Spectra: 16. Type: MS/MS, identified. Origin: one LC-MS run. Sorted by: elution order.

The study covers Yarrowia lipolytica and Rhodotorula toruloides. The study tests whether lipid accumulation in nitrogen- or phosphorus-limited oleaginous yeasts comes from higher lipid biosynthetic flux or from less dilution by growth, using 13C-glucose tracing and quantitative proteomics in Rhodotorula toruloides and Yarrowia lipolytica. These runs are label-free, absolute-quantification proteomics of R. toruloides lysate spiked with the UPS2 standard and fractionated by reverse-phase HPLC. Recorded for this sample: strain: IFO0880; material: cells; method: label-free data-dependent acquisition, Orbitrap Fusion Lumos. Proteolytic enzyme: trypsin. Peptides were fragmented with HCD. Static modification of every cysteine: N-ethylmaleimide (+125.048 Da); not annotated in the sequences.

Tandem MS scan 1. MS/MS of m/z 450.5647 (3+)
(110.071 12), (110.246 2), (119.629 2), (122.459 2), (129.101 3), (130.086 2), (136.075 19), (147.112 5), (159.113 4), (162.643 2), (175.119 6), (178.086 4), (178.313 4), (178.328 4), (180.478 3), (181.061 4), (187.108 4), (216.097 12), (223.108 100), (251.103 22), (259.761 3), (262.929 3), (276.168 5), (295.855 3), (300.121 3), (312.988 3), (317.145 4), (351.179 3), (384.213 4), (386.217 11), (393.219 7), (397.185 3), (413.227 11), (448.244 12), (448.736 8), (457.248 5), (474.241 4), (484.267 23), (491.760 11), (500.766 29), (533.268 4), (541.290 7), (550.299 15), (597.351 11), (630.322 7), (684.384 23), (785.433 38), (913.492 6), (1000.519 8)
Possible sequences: {"SYVSQTSIAHTR": "high, 99%"}
Modified residues: none | Bonds covered: 10 of 11 | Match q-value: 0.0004
Marked peaks:
- 110.07: Imm-H
- 136.08: Imm-Y
- 159.11: internal VS-28
- 175.12: y1
- 187.11: internal VS
- 216.10: internal SQ
- 223.11: a2
- 251.10: b2
- 276.17: y2
- 317.15: internal SQT
- 384.21: y7-18^2
- 393.22: y7^2
- 413.23: y3
- 448.24: y8-18^2
- 448.74: y8-17^2
- 457.25: y8^2
- 484.27: y4
- 491.76: y9-18^2
- 500.77: y9^2
- 541.29: y10-18^2
- 550.30: y10^2
- 597.35: y5
- 684.38: y6
- 785.43: y7
- 913.49: y8
- 1000.52: y9

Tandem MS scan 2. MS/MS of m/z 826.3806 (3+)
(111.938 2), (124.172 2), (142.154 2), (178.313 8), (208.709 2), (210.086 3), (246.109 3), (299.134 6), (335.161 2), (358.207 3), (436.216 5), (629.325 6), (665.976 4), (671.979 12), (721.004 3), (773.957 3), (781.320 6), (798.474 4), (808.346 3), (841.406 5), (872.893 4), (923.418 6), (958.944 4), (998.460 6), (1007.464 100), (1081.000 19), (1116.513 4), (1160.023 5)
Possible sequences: {"ASSAFPATSYSSAHRDPDSPSPNK": "fairly high, 90%"}
Modified residues: none | Bonds covered: 10 of 23 | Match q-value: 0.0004
Marked peaks:
- 246.11: b3
- 299.13: b4-18
- 358.21: y3
- 629.33: y6
- 841.41: y8
- 872.89: y16^2
- 923.42: y17^2
- 958.94: y18^2
- 998.46: y19-18^2
- 1007.46: y19^2
- 1081.00: y20^2
- 1116.51: y21^2
- 1160.02: y22^2

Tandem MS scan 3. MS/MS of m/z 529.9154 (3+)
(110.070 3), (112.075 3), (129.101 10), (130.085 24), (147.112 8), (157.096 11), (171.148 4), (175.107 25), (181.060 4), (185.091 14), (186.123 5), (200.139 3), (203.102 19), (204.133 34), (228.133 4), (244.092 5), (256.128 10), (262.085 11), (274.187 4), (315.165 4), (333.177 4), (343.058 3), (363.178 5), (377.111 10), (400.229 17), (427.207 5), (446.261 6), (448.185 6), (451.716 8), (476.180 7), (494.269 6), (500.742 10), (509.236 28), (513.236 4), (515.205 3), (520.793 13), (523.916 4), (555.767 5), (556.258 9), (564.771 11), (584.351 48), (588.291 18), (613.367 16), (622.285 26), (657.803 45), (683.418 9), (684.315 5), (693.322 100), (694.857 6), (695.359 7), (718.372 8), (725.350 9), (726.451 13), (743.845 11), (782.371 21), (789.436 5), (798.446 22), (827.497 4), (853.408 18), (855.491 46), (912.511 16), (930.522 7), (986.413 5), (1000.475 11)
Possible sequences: {"TTAADQFAGHGMPQR": "high, 99%"}
Modified residues: none | Bonds covered: 11 of 14 | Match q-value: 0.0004
Marked peaks:
- 110.07: Imm-H
- 175.11: a2
- 185.09: b2-18
- 203.10: b2
- 244.09: internal DQ
- 256.13: b3-18
- 363.18: y6^2
- 400.23: y3
- 427.21: y8^2
- 500.74: y9^2
- 523.92: p-18^3
- 556.26: y10-17^2
- 564.77: y10^2
- 588.29: y5
- 622.29: y11^2
- 657.80: y12^2
- 684.32: y13-18^2
- 693.32: y13^2
- 725.35: y6
- 743.85: y14^2
- 782.37: y7
- 853.41: y8
- 1000.48: y9
Probable co-eluting peptide: IRTLELEGK, charge 2, m/z 529.81; its peaks: y1 147.11, y2 204.13, y3 333.18, y4 446.26, b5 613.37, b6 726.45, y7 789.44, b7 855.49, b8 912.51

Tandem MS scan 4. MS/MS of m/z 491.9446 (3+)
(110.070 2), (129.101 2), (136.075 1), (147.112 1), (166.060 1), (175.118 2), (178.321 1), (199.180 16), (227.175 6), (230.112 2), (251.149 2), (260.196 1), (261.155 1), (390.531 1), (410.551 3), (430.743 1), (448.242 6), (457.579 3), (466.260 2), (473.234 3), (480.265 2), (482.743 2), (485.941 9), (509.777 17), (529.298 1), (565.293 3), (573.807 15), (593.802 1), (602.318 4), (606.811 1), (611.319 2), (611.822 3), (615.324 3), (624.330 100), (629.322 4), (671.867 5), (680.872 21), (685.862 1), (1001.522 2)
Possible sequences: {"LLTQSATRPVMTR": "high, 99%"}
Modified residues: none | Bonds covered: 7 of 12 | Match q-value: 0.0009
Marked peaks:
- 175.12: y1
- 199.18: a2
- 227.18: b2
- 230.11: internal TQ
- 430.74: y7^2
- 466.26: y8^2
- 485.94: p-18^3
- 509.78: y9^2
- 565.29: y10-17^2
- 573.81: y10^2
- 615.32: y11-18^2
- 624.33: y11^2
- 671.87: y12-18^2
- 680.87: y12^2
- 1001.52: y9-17

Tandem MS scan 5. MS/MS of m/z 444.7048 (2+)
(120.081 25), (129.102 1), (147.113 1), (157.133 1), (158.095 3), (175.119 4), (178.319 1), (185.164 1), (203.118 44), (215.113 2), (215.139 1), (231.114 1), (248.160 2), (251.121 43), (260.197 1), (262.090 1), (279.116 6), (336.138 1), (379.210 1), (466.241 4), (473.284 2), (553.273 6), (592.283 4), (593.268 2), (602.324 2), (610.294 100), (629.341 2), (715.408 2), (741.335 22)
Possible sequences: {"FMGSSGFR": "high, 99%"}
Modified residues: none | Bonds covered: 6 of 7 | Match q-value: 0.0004
Marked peaks:
- 120.08: Imm-F
- 158.10: y1-17
- 175.12: y1
- 251.12: a2
- 279.12: b2
- 336.14: b3
- 379.21: y3
- 466.24: y4
- 553.27: y5
- 592.28: y6-18
- 593.27: y6-17
- 610.29: y6
- 741.34: y7

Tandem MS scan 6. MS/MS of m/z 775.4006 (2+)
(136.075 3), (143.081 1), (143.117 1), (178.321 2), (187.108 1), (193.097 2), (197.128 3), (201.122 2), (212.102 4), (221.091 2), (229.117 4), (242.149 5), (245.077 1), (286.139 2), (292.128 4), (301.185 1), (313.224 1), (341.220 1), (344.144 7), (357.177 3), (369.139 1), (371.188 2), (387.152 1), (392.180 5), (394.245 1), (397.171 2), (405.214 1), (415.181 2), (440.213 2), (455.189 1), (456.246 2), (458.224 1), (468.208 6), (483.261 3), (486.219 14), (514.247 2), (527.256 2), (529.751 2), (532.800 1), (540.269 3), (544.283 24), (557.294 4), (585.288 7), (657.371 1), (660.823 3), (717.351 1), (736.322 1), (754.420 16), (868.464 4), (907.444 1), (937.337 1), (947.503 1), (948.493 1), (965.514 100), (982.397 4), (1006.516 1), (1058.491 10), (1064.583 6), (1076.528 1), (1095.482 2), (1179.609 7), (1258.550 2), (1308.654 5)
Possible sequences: {"AAVEDVPNPLPGQSR": "high, 99%"}
Modified residues: none | Bonds covered: 9 of 14 | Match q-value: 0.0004 | From protein: Putative ribosomal protein L6 (FGENESH: predicted gene_13.170, A0A0K3CLE7)
Marked peaks:
- 143.08: b2
- 197.13: internal VP
- 201.12: internal VE-28
- 212.10: internal PN
- 229.12: internal VE
- 242.15: b3
- 245.08: internal ED
- 344.14: internal VED
- 371.19: b4
- 415.18: internal AVED
- 458.22: a5
- 468.21: b5-18
- 483.26: y9^2
- 486.22: b5
- 527.26: y5-17
- 532.80: y10^2
- 544.28: y5
- 557.29: a6
- 585.29: b6
- 657.37: y6
- 754.42: y7
- 868.46: y8
- 947.50: y9-18
- 948.49: y9-17
- 965.51: y9
- 1006.52: b10
- 1064.58: y10
- 1179.61: y11
- 1308.65: y12

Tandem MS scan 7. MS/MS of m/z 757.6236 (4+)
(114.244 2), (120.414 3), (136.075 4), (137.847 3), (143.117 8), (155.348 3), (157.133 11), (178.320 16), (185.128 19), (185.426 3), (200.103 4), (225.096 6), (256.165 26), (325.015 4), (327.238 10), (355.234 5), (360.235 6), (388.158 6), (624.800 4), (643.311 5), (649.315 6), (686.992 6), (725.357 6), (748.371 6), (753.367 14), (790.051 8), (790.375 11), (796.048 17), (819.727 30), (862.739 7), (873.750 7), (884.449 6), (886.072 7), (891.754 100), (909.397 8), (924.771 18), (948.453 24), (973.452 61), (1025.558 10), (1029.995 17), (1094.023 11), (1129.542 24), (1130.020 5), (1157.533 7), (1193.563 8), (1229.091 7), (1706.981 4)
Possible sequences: {"LAAVSEAQAQLPEAERDSHALDSYDGRK": "fairly high, 90%"}
Modified residues: none | Bonds covered: 13 of 27 | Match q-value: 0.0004
Marked peaks:
- 136.08: Imm-Y
- 157.13: a2
- 185.13: b2
- 200.10: internal AQ
- 225.10: internal SH
- 256.17: b3
- 327.24: a4
- 355.23: b4
- 360.24: y3
- 624.80: y11^2
- 686.99: y18^3
- 725.36: y6
- 753.37: y20^3
- 796.05: y21^3
- 819.73: y22^3
- 862.74: y23^3
- 891.75: y24^3
- 924.77: y25^3
- 948.45: y26^3
- 973.45: y17^2
- 1030.00: y18^2
- 1094.02: y19^2
- 1129.54: y20^2
- 1193.56: y21^2
- 1229.09: y22^2

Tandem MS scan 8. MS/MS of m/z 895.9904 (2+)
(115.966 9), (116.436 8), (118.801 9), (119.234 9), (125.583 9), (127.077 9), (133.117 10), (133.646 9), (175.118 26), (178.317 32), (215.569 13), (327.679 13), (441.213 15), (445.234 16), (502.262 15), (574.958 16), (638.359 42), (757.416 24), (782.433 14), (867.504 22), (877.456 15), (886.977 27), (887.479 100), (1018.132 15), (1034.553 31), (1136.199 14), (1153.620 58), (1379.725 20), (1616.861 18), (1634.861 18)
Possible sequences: {"RALAPEPAVELSGPVER": "fairly high, 90%"}
Modified residues: none | Bonds covered: 6 of 16 | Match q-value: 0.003
Marked peaks:
- 175.12: y1
- 638.36: b6
- 757.42: y7
- 782.43: y15^2
- 886.98: p-18^2
- 887.48: p-17^2
- 1034.55: b10
- 1153.62: y11
- 1379.73: y13
- 1616.86: b16
- 1634.86: y16

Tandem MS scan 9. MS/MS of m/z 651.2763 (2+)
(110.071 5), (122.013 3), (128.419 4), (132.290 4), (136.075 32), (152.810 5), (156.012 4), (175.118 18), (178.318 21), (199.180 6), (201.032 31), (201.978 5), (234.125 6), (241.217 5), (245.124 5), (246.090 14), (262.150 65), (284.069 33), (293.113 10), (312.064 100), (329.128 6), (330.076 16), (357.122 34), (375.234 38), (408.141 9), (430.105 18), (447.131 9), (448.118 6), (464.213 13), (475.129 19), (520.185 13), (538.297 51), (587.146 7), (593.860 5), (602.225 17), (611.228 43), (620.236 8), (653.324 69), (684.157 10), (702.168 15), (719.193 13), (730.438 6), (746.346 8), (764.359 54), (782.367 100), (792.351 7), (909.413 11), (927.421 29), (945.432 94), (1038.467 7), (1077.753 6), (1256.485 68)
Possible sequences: {"CQYEDYISR": "high, 99%"}
Modified residues: only the fixed ones | Bonds covered: 7 of 8 | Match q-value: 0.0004
Marked peaks:
- 136.08: Imm-Y
- 175.12: y1
- 245.12: y2-17
- 262.15: y2
- 293.11: internal YE
- 329.13: a2
- 357.12: b2
- 375.23: y3
- 408.14: internal YED
- 464.21: y7-18^2
- 520.19: b3
- 538.30: y4
- 653.32: y5
- 764.36: y6-18
- 782.37: y6
- 927.42: y7-18
- 945.43: y7

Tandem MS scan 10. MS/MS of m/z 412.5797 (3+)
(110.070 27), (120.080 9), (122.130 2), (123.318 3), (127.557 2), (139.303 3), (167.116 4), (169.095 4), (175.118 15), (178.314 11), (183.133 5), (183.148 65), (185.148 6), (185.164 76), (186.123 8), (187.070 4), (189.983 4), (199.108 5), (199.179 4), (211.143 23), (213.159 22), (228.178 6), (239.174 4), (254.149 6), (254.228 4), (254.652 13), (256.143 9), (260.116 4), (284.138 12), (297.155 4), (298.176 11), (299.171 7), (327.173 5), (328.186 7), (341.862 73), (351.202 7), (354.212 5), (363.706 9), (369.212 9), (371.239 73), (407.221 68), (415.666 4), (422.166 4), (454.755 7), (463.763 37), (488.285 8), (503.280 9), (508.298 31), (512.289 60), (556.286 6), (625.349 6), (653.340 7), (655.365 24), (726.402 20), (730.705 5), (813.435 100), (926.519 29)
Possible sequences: {"LVPLSAFHPVR": "high, 99%"}
Modified residues: none | Bonds covered: 8 of 10 | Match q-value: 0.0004 | From protein: Uncharacterized protein (FGENESH: predicted gene_14.134, A0A0K3CP07)
Marked peaks:
- 110.07: Imm-H
- 120.08: Imm-F
- 175.12: y1
- 183.15: internal PL-28
- 185.16: a2
- 186.12: y3^2
- 211.14: internal PL
- 213.16: b2
- 254.65: y4^2
- 298.18: internal PLS
- 328.19: y5^2
- 341.86: y9^3
- 354.21: y3-17
- 363.71: y6^2
- 369.21: internal PLSA
- 371.24: y3
- 407.22: y7^2
- 454.76: y8-18^2
- 463.76: y8^2
- 503.28: y9-18^2
- 508.30: y4
- 512.29: y9^2
- 653.34: internal PLSAFH
- 655.37: y5
- 726.40: y6
- 813.44: y7
- 926.52: y8

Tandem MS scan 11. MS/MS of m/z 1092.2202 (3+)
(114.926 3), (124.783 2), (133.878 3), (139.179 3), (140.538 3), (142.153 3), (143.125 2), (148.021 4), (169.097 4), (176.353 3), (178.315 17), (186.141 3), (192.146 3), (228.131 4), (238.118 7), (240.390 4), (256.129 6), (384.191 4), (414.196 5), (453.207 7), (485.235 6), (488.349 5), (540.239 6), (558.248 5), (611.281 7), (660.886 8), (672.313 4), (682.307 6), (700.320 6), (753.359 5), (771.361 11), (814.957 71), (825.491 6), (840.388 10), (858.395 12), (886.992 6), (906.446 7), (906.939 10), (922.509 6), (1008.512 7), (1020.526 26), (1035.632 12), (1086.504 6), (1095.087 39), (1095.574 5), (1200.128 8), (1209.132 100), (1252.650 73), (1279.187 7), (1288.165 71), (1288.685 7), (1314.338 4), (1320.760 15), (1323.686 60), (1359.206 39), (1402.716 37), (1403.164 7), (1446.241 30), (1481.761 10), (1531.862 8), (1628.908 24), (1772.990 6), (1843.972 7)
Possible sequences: {"AGSPASSAAASPMPTFAGSPPNPSTPLPRPVSAAK": "fairly high, 90%"}
Modified residues: none | Bonds covered: 17 of 34 | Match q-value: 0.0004
Marked peaks:
- 169.10: internal PA
- 238.12: internal SPA-18
- 256.13: internal SPA
- 384.19: b5
- 414.20: internal PASSA
- 453.21: b6-18
- 485.24: internal PASSAA
- 540.24: b7-18
- 558.25: b7
- 611.28: b8-18
- 660.89: y13^2
- 682.31: b9-18
- 700.32: b9
- 753.36: b10-18
- 771.36: b10
- 814.96: y16^2
- 825.49: y8
- 840.39: b11-18
- 858.40: b11
- 886.99: y18^2
- 922.51: y19^2
- 1020.53: y32^3
- 1035.63: y10
- 1086.50: b13
- 1095.09: y22^2
- 1200.13: y24-18^2
- 1209.13: y24^2
- 1252.65: y25^2
- 1279.19: y26-18^2
- 1288.17: y26^2
- 1320.76: y13
- 1323.69: y27^2
- 1359.21: y28^2
- 1402.72: y29^2
- 1446.24: y30^2
- 1481.76: y31^2
- 1531.86: y15
- 1628.91: y16
- 1772.99: y18
- 1843.97: y19

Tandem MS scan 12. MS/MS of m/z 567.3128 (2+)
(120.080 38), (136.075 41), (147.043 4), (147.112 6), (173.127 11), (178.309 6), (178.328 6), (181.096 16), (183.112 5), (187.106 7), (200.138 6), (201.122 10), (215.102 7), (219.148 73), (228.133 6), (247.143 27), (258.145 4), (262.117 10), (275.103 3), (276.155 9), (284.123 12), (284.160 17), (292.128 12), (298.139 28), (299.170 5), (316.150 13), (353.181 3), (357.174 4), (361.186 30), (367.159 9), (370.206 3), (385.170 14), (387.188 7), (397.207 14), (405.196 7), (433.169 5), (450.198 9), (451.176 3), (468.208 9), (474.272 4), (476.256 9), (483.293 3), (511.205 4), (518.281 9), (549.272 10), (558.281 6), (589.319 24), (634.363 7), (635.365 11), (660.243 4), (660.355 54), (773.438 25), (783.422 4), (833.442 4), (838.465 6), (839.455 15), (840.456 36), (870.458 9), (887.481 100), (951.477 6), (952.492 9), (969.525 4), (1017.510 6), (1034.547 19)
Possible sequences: {"VFNLAALEEK": "high, 99%"}
Modified residues: none | Bonds covered: 9 of 9 | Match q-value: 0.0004
Marked peaks:
- 120.08: Imm-F
- 147.11: y1
- 200.14: internal NL-28
- 219.15: a2
- 228.13: internal NL
- 247.14: b2
- 258.15: y2-18
- 262.12: internal FN
- 276.16: y2
- 299.17: internal NLA
- 361.19: b3
- 370.21: internal NLAA
- 387.19: y3-18
- 405.20: y3
- 474.27: b4
- 518.28: y4
- 589.32: y5
- 660.36: y6
- 773.44: y7
- 840.46: b8-18
- 870.46: y8-17
- 887.48: y8
- 1034.55: y9

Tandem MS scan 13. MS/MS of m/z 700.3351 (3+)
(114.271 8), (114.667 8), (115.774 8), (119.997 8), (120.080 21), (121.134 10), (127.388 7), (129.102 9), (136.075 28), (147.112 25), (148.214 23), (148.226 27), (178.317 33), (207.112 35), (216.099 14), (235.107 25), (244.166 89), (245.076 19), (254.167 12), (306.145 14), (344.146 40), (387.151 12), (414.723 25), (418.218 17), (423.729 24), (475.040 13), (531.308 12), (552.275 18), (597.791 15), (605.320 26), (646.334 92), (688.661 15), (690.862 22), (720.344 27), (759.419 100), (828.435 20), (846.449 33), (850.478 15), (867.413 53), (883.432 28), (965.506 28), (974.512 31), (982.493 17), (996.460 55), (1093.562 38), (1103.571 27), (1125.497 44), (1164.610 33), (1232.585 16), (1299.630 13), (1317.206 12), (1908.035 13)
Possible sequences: {"RFNLDLSQEEFDSELEK": "high, 99%"}
Modified residues: none | Bonds covered: 11 of 16 | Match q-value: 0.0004
Marked peaks:
- 120.08: Imm-F
- 129.10: y1-18
- 147.11: y1
- 216.10: internal SQ
- 387.15: internal QEE
- 414.72: b7-18^2
- 418.22: b3
- 423.73: b7^2
- 531.31: b4
- 552.28: b9^2
- 605.32: y5
- 646.33: b5
- 720.34: y6
- 759.42: b6
- 828.44: b7-18
- 846.45: b7
- 867.41: y7
- 974.51: b8
- 996.46: y8
- 1125.50: y9
- 1232.59: b10

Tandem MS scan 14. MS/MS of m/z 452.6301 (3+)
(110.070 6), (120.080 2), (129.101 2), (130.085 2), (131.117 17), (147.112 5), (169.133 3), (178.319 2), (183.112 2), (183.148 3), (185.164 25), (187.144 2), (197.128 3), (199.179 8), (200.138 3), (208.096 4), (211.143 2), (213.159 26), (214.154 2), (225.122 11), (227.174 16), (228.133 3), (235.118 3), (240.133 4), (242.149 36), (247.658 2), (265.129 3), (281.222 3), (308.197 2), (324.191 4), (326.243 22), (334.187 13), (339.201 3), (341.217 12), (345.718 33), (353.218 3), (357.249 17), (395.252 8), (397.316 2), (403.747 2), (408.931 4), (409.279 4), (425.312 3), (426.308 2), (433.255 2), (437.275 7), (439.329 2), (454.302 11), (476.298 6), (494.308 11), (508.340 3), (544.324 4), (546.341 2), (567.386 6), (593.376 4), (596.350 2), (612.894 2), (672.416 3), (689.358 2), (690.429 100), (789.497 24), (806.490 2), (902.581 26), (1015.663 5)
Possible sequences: {"LQVLLVPVHPIK": "high, 99%"}
Modified residues: none | Bonds covered: 9 of 11 | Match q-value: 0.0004
Marked peaks:
- 110.07: Imm-H
- 129.10: y1-18
- 130.09: y1-17
- 147.11: y1
- 169.13: internal VP-28
- 183.15: internal PI-28
- 185.16: internal VL-28
- 197.13: internal VP
- 199.18: internal LL-28
- 200.14: internal QV-28
- 211.14: internal PI
- 213.16: internal VL
- 214.15: a2
- 225.12: b2-17
- 227.17: internal LL
- 228.13: internal QV
- 235.12: internal HP
- 242.15: b2
- 247.66: y4^2
- 324.19: b3-17
- 326.24: internal VLL
- 334.19: internal PVH
- 341.22: b3
- 345.72: y6^2
- 357.25: y3
- 395.25: y7^2
- 409.28: internal LVPV
- 425.31: internal VLLV
- 426.31: a4
- 433.26: internal VPVH
- 437.28: b4-17
- 454.30: b4
- 476.30: y4-18
- 494.31: y4
- 508.34: y9^2
- 544.32: internal PVHPI
- 567.39: b5
- 593.38: y5
- 690.43: y6
- 789.50: y7
- 902.58: y8
- 1015.66: y9

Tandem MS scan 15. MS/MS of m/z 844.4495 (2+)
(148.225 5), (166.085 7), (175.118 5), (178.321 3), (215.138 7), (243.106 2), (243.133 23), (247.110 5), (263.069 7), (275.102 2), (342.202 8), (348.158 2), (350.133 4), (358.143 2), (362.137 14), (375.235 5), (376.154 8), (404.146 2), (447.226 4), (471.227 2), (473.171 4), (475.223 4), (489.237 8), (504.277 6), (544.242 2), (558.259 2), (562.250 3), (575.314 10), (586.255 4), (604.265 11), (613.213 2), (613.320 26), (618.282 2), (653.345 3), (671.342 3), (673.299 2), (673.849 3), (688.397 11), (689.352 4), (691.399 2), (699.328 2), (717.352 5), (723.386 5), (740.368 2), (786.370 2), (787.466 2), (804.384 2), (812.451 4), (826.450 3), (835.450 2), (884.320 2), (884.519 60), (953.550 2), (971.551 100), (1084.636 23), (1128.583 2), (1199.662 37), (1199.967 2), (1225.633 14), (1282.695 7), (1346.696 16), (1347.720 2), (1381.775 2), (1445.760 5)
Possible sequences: {"LEVM[Oxidation]DISPVLAESIR": "high, 99%"}
Modified residues: oxidation on M4 | Bonds covered: 12 of 14 | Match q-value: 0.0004
Marked peaks:
- 175.12: y1
- 215.14: a2
- 243.13: b2
- 247.11: internal VM[Oxidation]
- 263.07: internal M[Oxidation]D
- 342.20: b3
- 358.14: internal EVM[Oxidation]-18
- 362.14: internal VM[Oxidation]D
- 375.24: y3
- 376.15: internal EVM[Oxidation]
- 471.23: b4-18
- 475.22: internal VM[Oxidation]DI
- 489.24: b4
- 504.28: y4
- 575.31: y5
- 586.26: b5-18
- 604.27: b5
- 673.85: y12^2
- 688.40: y6
- 689.35: a6
- 717.35: b6
- 723.39: y13^2
- 786.37: b7-18
- 787.47: y7
- 804.38: b7
- 812.45: p-64^2
- 835.45: p-18^2
- 884.52: y8
- 971.55: y9
- 1084.64: y10
- 1199.66: y11
- 1282.70: y12-64
- 1346.70: y12
- 1381.78: y13-64
- 1445.76: y13

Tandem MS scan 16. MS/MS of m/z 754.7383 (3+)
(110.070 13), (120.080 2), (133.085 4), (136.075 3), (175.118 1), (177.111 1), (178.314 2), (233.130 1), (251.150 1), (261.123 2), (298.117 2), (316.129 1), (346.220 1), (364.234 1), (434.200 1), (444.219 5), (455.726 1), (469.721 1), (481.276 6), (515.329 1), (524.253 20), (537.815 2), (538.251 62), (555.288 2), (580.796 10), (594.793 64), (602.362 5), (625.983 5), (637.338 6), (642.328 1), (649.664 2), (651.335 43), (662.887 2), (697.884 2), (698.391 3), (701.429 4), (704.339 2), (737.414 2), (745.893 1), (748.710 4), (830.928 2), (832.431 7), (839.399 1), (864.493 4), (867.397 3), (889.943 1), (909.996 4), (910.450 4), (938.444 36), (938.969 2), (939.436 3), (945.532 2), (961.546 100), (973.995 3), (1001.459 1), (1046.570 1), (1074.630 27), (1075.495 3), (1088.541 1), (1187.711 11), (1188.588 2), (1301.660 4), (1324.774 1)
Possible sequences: {"ATRDPYYAHLLPYVSGLGLR": "high, 99%"}
Modified residues: none | Bonds covered: 12 of 19 | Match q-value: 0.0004
Marked peaks:
- 110.07: Imm-H
- 136.08: Imm-Y
- 175.12: y1
- 233.13: internal PY-28
- 251.15: internal HL
- 261.12: internal PY
- 364.23: internal HLL
- 434.20: b7^2
- 444.22: b4
- 469.72: b8^2
- 481.28: y9^2
- 515.33: y5
- 537.82: y10^2
- 538.25: b9^2
- 594.79: b10^2
- 602.36: y6
- 642.33: b11-18^2
- 651.34: b11^2
- 662.89: y12^2
- 701.43: y7
- 704.34: b6
- 830.93: b14^2
- 839.40: a7
- 864.49: y8
- 867.40: b7
- 910.00: y16^2
- 938.44: b8
- 961.55: y9
- 1074.63: y10
- 1075.50: b9
- 1187.71: y11
- 1188.59: b10
- 1301.66: b11
- 1324.77: y12